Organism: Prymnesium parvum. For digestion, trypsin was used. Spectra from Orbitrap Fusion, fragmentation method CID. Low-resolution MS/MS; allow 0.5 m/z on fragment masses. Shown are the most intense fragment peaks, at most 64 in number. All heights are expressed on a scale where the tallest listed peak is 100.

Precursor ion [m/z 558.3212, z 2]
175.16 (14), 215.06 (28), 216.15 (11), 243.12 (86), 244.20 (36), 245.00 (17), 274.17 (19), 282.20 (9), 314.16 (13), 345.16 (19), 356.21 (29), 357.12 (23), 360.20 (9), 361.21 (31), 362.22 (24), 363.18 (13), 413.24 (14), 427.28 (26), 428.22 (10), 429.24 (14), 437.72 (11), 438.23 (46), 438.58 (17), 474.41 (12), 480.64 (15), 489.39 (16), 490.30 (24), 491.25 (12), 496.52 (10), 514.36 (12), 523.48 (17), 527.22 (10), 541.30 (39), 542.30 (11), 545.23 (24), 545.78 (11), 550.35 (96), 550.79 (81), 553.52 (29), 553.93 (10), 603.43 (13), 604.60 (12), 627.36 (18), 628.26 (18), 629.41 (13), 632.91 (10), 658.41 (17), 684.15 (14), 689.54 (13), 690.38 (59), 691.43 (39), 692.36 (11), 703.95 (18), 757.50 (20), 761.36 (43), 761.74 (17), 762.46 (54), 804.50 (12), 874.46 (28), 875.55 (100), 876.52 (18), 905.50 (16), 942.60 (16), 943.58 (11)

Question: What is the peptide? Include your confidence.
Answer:
* LELASLQSVR, probability 99%

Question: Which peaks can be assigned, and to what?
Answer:
mz,ion
175.16,y1
215.06,a2
243.12,b2
274.17,y2
345.16,y6²⁺
356.21,b3
361.21,y3
427.28,b4
428.22,b4 M+1
489.39,y4
514.36,b5
627.36,b6